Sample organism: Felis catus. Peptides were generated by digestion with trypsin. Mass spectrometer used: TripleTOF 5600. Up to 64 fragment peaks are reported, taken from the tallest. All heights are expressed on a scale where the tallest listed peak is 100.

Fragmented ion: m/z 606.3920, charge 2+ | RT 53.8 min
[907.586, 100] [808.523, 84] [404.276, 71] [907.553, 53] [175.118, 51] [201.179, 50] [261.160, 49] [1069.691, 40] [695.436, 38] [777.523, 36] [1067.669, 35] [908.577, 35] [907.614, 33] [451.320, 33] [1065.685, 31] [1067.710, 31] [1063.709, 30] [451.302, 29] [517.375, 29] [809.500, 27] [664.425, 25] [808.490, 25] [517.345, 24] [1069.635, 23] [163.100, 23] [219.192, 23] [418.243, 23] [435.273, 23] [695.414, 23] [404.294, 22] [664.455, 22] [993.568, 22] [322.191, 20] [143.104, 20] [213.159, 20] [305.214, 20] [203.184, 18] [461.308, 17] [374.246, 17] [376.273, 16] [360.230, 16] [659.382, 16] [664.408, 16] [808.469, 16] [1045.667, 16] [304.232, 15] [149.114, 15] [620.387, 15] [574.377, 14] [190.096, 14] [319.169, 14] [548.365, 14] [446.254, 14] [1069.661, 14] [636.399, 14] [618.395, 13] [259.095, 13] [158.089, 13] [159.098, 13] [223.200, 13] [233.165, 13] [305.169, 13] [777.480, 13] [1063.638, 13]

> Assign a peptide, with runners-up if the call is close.
[+304.2054]-VLFILFR (prob. 99%)

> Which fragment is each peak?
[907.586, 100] [none] [808.523, 84] [y6] [404.276, 71] [b1] [907.553, 53] [none] [175.118, 51] [y1] [201.179, 50] [none] [261.160, 49] [none] [1069.691, 40] [none] [695.436, 38] [none] [777.523, 36] [b4] [1067.669, 35] [none] [908.577, 35] [none] [907.614, 33] [none] [451.320, 33] [none] [1065.685, 31] [none] [1067.710, 31] [none] [1063.709, 30] [none] [451.302, 29] [none] [517.375, 29] [b2] [809.500, 27] [none] [664.425, 25] [b3] [808.490, 25] [none] [517.345, 24] [none] [1069.635, 23] [none] [163.100, 23] [none] [219.192, 23] [none] [418.243, 23] [y3-NH3] [435.273, 23] [y3] [695.414, 23] [y5] [404.294, 22] [none] [664.455, 22] [none] [993.568, 22] [none] [322.191, 20] [y2] [143.104, 20] [none] [213.159, 20] [none] [305.214, 20] [tag ion] [203.184, 18] [none] [461.308, 17] [none] [374.246, 17] [internal-LFI] [376.273, 16] [none] [360.230, 16] [none] [659.382, 16] [none] [664.408, 16] [none] [808.469, 16] [none] [1045.667, 16] [none] [304.232, 15] [none] [149.114, 15] [none] [620.387, 15] [none] [574.377, 14] [none] [190.096, 14] [none] [319.169, 14] [none] [548.365, 14] [y4] [446.254, 14] [none] [1069.661, 14] [none] [636.399, 14] [none] [618.395, 13] [none] [259.095, 13] [none] [158.089, 13] [none] [159.098, 13] [none] [223.200, 13] [none] [233.165, 13] [none] [305.169, 13] [none] [777.480, 13] [none] [1063.638, 13] [none]

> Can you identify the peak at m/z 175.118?
m/z 175.118 is identified as y1, representing the last residue (R), charge 1+.

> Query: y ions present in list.
y1, y2, y3, y4, y5 and y6.

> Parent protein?
BEACH domain-containing protein (WDR81, A0ABI8AJJ9), residues 260 to 266.